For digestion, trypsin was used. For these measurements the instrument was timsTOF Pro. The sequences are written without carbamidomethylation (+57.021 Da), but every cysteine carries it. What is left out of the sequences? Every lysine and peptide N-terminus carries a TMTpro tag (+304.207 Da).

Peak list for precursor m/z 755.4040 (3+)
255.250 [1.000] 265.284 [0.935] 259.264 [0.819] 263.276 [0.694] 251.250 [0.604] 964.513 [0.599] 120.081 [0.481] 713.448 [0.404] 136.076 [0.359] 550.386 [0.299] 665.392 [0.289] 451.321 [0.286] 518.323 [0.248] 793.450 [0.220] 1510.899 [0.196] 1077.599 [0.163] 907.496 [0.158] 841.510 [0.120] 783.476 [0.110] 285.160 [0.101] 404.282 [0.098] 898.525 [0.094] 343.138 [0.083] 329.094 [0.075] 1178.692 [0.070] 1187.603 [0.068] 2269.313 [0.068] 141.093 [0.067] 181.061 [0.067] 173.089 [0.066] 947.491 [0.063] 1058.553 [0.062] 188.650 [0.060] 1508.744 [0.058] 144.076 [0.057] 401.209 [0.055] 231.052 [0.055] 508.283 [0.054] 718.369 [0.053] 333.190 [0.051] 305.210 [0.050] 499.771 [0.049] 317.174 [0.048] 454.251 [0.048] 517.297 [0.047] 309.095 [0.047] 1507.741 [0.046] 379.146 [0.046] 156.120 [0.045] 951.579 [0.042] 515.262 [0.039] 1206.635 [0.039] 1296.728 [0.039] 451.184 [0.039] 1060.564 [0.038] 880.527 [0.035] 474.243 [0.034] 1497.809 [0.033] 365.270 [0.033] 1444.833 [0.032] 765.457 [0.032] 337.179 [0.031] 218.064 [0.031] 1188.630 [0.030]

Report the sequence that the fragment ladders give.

The precursor's neutral mass is 2263.190 Da, given m/z 755.4040 and charge 3+.

In the y series, reading runs from the C-terminus and begins at water plus a proton (19.018):
y1 451.321: +432.303 = K(+304.21)
y2 550.386: +99.065 = V
y3 713.448: +163.062 = Y
y? 841.510: +128.062 = a gap (could be Q, or A + G, in either order)
y? 898.525: +57.015 = G
y? 1058.553: +160.028 = C(+57.02)
y? 1187.603: +129.050 = E
Step from the last y ion to MH+: 1076.59 = a gap, left open

b ions, from the N-terminus, starting at a proton (1.007):
b1 404.282: +403.275 = V with the terminal +304.21
b2 518.323: +114.041 = N
b3 665.392: +147.069 = F
b4 793.450: +128.058 = Q
b5 907.496: +114.046 = N
b6 964.513: +57.017 = G
b7 1077.599: +113.086 = L/I
b8 1206.635: +129.036 = E

Reading, N- to C-terminus: VNFQNGLECG[gap 128.062]YVK (unresolved stretches are given as masses). Leu and Ile weigh the same, so both are written L.

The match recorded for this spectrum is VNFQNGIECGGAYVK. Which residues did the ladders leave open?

128.062: GA, 128.059 by calculation
The peptide's calculated mass is 2263.192 Da.

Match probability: 99%
Labelled peaks: y(1) at 451.32, y(2) at 550.39, y(3) at 713.45, y(5) at 841.51, y(6) at 898.53, y(7) at 1058.55, y(8) at 1187.60, b(1) at 404.28, b(2) at 518.32, b(3) at 665.39, b(4) at 793.45, b(5) at 907.50, b(6) at 964.51, b(7) at 1077.60, b(8) at 1206.64, b(6)-NH3 at 947.49, b(7)-NH3 at 1060.56, b(8)-H2O at 1188.63, a(4) at 765.46, immonium F at 120.08, immonium Y at 136.08